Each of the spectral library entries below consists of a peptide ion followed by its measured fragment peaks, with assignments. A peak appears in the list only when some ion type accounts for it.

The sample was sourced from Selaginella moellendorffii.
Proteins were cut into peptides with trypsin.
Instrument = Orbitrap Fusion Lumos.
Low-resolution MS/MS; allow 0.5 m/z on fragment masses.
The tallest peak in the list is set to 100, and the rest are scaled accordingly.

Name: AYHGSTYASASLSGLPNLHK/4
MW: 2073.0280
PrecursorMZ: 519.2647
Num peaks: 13
390.89 16 b7²⁺
432.48 32 y13³⁺
470.01 13 b9²⁺
533.58 53 y10²⁺
569.09 36 y11²⁺
608.37 16 y5
612.66 100 y12²⁺
617.49 11 b6
648.19 84 y13²⁺
780.51 22 b7
781.60 8 b7 M+1
851.62 17 b8
852.55 8 b8 M+1
ID confidence: firm